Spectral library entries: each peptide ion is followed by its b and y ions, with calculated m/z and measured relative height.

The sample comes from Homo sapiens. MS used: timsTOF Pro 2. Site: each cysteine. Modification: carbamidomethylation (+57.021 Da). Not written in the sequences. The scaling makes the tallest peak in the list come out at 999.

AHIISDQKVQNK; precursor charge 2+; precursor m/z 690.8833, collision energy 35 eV
209.103 Th / 999 (b(2))
322.187 Th / 651 (b(3))
389.214 Th / 908 (y(3))
435.271 Th / 939 (b(4))
488.283 Th / 878 (y(4))
637.330 Th / 636 (b(6))
744.436 Th / 212 (y(6))
765.389 Th / 636 (b(7))
859.463 Th / 409 (y(7))
893.484 Th / 151 (b(8))
946.495 Th / 151 (y(8))
1059.579 Th / 318 (y(9))
1120.611 Th / 151 (b(10))
1172.663 Th / 893 (y(10))

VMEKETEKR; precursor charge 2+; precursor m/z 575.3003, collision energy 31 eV
303.214 Th / 490 (y(2))
360.159 Th / 303 (b(3))
432.257 Th / 205 (y(3))
488.254 Th / 428 (b(4))
533.304 Th / 303 (y(4))
617.296 Th / 98 (b(5))
662.347 Th / 865 (y(5))
790.442 Th / 999 (y(6))
847.387 Th / 196 (b(7))
919.484 Th / 366 (y(7))
1050.525 Th / 98 (y(8))

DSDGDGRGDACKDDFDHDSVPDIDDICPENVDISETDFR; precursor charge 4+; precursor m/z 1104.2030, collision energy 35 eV
322.187 Th / 136 (y(2))
437.214 Th / 469 (y(3))
538.262 Th / 444 (y(4))
541.262 Th / 432 (y(9)++)
598.283 Th / 604 (y(10)++)
667.305 Th / 789 (y(5))
711.331 Th / 740 (y(12)++)
754.337 Th / 604 (y(6))
791.346 Th / 801 (y(13)++)
867.421 Th / 395 (y(7))
982.448 Th / 481 (y(8))
1019.457 Th / 271 (y(17)++)
1081.516 Th / 530 (y(9))
1082.909 Th / 506 (b(20)++)
1106.380 Th / 123 (b(11))
1125.497 Th / 296 (y(19)++)
1131.435 Th / 308 (b(21)++)
1188.949 Th / 444 (b(22)++)
1195.559 Th / 555 (y(10))
1324.602 Th / 123 (y(11))
1360.518 Th / 382 (b(25)++)
1417.060 Th / 999 (b(26)++)
1421.654 Th / 703 (y(12))
1464.529 Th / 123 (b(14))
1497.075 Th / 728 (b(27)++)
1533.151 Th / 900 (y(26)++)
1581.685 Th / 271 (y(13))

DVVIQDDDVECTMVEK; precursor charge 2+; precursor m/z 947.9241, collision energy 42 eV
215.103 Th / 572 (b(2))
276.155 Th / 456 (y(2))
314.171 Th / 562 (b(3))
375.224 Th / 495 (y(3))
427.255 Th / 999 (b(4))
607.312 Th / 213 (y(5))
767.343 Th / 107 (y(6))
896.385 Th / 427 (y(7))
900.395 Th / 562 (b(8))
1110.481 Th / 204 (y(9))
1225.508 Th / 708 (y(10))
1340.534 Th / 97 (y(11))

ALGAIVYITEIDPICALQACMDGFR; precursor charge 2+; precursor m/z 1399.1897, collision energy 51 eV
313.187 Th / 397 (b(4))
379.209 Th / 720 (y(3))
426.271 Th / 162 (b(5))
494.236 Th / 500 (y(4))
525.340 Th / 999 (b(6))
625.276 Th / 353 (y(5))
688.403 Th / 720 (b(7))
785.307 Th / 735 (y(6))
801.487 Th / 720 (b(8))
856.344 Th / 852 (y(7))
902.535 Th / 353 (b(9))
984.403 Th / 573 (y(8))
1031.577 Th / 338 (b(10))
1097.487 Th / 808 (y(9))
1144.661 Th / 353 (b(11))
1168.524 Th / 411 (y(10))
1259.688 Th / 823 (b(12))
1328.554 Th / 147 (y(11))
1469.825 Th / 162 (b(14))
1538.691 Th / 808 (y(13))
1653.718 Th / 676 (y(14))

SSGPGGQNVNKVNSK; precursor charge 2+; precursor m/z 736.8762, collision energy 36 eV
348.188 Th / 688 (y(3))
447.256 Th / 999 (y(4))
575.351 Th / 180 (y(5))
689.394 Th / 982 (y(6))
788.462 Th / 426 (y(7))
902.505 Th / 164 (y(8))
1125.565 Th / 753 (b(12))
1144.607 Th / 360 (y(11))
1239.608 Th / 917 (b(13))
1241.660 Th / 917 (y(12))
1326.640 Th / 475 (b(14))

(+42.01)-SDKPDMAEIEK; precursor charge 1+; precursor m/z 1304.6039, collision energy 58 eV
373.172 Th / 999 (b(3))
518.282 Th / 612 (y(4))
716.292 Th / 177 (b(6))
720.360 Th / 548 (y(6))
787.329 Th / 354 (b(7))
835.387 Th / 483 (y(7))
916.372 Th / 193 (b(8))
932.439 Th / 580 (y(8))
1158.498 Th / 741 (b(10))

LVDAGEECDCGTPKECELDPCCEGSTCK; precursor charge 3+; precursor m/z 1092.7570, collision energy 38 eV
408.191 Th / 579 (y(3))
456.245 Th / 440 (b(5))
549.704 Th / 480 (y(9)++)
552.245 Th / 220 (y(5))
585.288 Th / 110 (b(6))
607.218 Th / 100 (y(10)++)
714.330 Th / 100 (b(7))
872.818 Th / 120 (y(14)++)
911.358 Th / 350 (b(16)++)
985.392 Th / 430 (y(16)++)
989.388 Th / 100 (b(9))
1032.421 Th / 999 (b(18)++)
1064.426 Th / 350 (y(18)++)
1089.935 Th / 809 (b(19)++)
1098.401 Th / 260 (y(9))
1144.441 Th / 320 (y(19)++)
1213.428 Th / 100 (y(10))
1307.488 Th / 260 (b(12))
1346.492 Th / 430 (y(22)++)
1363.013 Th / 320 (b(23)++)
1439.524 Th / 340 (y(24)++)
1475.042 Th / 559 (y(25)++)
1532.556 Th / 260 (y(26)++)
1565.579 Th / 110 (b(27)++)

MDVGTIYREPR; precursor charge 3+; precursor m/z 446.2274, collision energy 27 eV
272.172 Th / 821 (y(2))
401.214 Th / 122 (y(3))
467.759 Th / 311 (y(7)++)
496.270 Th / 122 (y(8)++)
545.804 Th / 533 (y(9)++)
603.317 Th / 999 (y(10)++)
720.379 Th / 333 (y(5))
936.461 Th / 511 (b(8))
991.532 Th / 133 (y(8))

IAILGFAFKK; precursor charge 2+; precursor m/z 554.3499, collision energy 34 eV
275.208 Th / 500 (y(2))
298.213 Th / 487 (b(3))
422.276 Th / 325 (y(3))
493.313 Th / 337 (y(4))
640.382 Th / 462 (y(5))
697.403 Th / 812 (y(6))
810.487 Th / 999 (y(7))
923.571 Th / 649 (y(8))
994.608 Th / 512 (y(9))

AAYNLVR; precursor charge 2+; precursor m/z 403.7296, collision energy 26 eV
274.187 Th / 135 (y(2))
387.271 Th / 357 (y(3))
501.314 Th / 999 (y(4))
664.378 Th / 960 (y(5))
735.415 Th / 232 (y(6))

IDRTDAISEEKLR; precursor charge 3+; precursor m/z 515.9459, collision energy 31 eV
288.203 Th / 159 (y(2))
381.211 Th / 251 (y(6)++)
385.219 Th / 199 (b(3))
416.298 Th / 867 (y(3))
473.272 Th / 304 (y(8)++)
545.341 Th / 767 (y(4))
601.294 Th / 562 (b(5))
659.360 Th / 298 (y(11)++)
672.331 Th / 999 (b(6))
674.383 Th / 344 (y(5))
716.873 Th / 152 (y(12)++)
761.415 Th / 569 (y(6))
785.415 Th / 165 (b(7))
1001.490 Th / 417 (b(9))

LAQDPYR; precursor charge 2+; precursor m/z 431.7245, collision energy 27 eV
338.182 Th / 303 (y(2))
435.235 Th / 999 (y(3))
550.262 Th / 469 (y(4))
678.321 Th / 174 (y(5))
749.358 Th / 170 (y(6))